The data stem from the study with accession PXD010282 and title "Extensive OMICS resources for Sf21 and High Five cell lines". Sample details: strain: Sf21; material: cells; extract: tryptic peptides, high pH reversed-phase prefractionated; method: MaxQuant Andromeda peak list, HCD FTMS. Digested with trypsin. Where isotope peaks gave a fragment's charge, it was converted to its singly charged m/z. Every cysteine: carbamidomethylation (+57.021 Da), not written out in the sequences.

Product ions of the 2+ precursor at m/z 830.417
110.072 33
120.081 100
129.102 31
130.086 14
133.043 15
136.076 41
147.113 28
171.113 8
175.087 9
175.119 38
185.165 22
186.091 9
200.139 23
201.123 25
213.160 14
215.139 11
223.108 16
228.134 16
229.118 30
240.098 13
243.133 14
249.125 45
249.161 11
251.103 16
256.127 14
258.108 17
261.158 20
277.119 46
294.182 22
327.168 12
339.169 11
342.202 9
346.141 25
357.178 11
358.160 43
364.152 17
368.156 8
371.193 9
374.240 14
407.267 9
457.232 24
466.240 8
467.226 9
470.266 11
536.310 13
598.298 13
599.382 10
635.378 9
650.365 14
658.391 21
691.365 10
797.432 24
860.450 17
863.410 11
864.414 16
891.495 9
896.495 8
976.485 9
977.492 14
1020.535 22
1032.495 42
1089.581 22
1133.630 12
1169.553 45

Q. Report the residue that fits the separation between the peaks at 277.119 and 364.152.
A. The gap comes to 87.033. The residue that fits is serine (S), residue mass 87.032.

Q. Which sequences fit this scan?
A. FESYIEQQVEIFK
Match probability: 99%

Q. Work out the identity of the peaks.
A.
  120.081 immonium F
  129.102 y1-H2O+
  130.086 y1-NH3+
  136.076 immonium Y
  147.113 y1+
  249.125 a2+
  277.119 b2+
  294.182 y2+
  339.169 internal QVE-H2O
  342.202 internal VEI
  346.141 b3-H2O+
  357.178 internal QVE
  364.152 b3+
  371.193 internal IEQ
  407.267 y3+
  536.310 y4+
  635.378 y5+
  891.495 y7+
  1020.535 y8+
  1133.630 y9+

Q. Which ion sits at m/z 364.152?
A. For m/z 364.152, the assignment is b3+: the first 3 residues (FES), charge 1+.